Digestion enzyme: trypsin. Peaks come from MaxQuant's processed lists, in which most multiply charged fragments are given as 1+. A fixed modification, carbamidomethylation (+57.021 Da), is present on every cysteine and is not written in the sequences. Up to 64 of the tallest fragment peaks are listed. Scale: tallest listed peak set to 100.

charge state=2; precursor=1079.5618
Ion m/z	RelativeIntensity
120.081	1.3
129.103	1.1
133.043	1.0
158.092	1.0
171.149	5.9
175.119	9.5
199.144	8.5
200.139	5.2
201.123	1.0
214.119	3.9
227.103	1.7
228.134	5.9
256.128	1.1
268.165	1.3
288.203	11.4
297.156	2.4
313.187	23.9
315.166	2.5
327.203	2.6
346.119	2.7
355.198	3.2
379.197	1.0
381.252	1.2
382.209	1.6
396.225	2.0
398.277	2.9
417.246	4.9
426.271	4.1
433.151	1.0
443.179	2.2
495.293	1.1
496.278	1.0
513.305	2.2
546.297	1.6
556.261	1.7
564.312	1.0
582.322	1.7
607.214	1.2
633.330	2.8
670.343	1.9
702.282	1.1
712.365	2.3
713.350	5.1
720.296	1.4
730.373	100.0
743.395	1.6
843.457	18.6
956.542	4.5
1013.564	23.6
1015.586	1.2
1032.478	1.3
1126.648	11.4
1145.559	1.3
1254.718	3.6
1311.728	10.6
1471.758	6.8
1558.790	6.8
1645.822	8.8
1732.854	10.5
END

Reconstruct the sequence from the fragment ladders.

The neutral mass calculated from the precursor m/z 1079.5618 and charge 2+ is 2157.109 Da.

y ions read from the C-terminal end; the starting point is water plus a proton (19.018):
y1 175.119: +156.101 = R
y2 288.203: +113.084 = L/I
y3 417.246: +129.043 = E
y? 730.373: +313.127 = residues not identified by this step
y? 843.457: +113.084 = L/I
y? 956.542: +113.085 = L/I
y? 1013.564: +57.022 = G
y? 1126.648: +113.084 = L/I
y? 1311.728: +185.080 = tentatively A + N, or G + Q, order unknown
y? 1471.758: +160.030 = C(+57.02)
y? 1558.790: +87.032 = S
y? 1645.822: +87.032 = S
y? 1732.854: +87.032 = S
Delta mass, final y ion to intact peptide (MH+): 425.26 = residues not identified by this step

Beginning at a proton (1.007), read the b ions from the N-terminus:
b2 199.144: +198.137 = perhaps V + V
b3 313.187: +114.043 = N
b4 426.271: +113.084 = L/I
b5 513.305: +87.034 = S
b? 1032.478: +519.173 = residues not identified by this step
b? 1145.559: +113.081 = L/I

Partial sequence: [gap 198.137]NLSSSC[gap 185.080]LGLL[gap 313.127]ELR. I and L are not distinguished.

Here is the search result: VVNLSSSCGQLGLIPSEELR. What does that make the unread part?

VV accounts for the 198.137 gap (calc. 198.137).
GQ accounts for the 185.080 gap (calc. 185.080).
PSE accounts for the 313.127 gap (calc. 313.127).
Calculated mass 2157.110 Da; observed 2157.109 Da.

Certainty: near certain
Marked peaks: y(1) at 175.12, y(2) at 288.20, y(3) at 417.25, y(6) at 730.37, y(7) at 843.46, y(8) at 956.54, y(9) at 1013.56, y(10) at 1126.65, y(12) at 1311.73, y(13) at 1471.76, y(14) at 1558.79, y(15) at 1645.82, y(16) at 1732.85, b(2) at 199.14, b(3) at 313.19, b(4) at 426.27, b(5) at 513.31, b(10) at 1032.48, b(11) at 1145.56, y(1)-NH3 at 158.09, y(6)-H2O at 712.37, y(6)-NH3 at 713.35, b(5)-H2O at 495.29, b(5)-NH3 at 496.28, b(6)-H2O at 582.32, b(7)-NH3 at 670.34, a(2) at 171.15, a(4) at 398.28, int(NL-CO) at 200.14, int(LS) at 201.12, int(VN) at 214.12, int(NL) at 228.13, int(NLS-H2O) at 297.16, int(NLS) at 315.17, int(VNL) at 327.20, int(CGQ) at 346.12, int(GLIP) at 381.25, int(SCGQ) at 433.15, int(PSEE) at 443.18, int(PSEEL) at 556.26, imm(C(cam)) at 133.04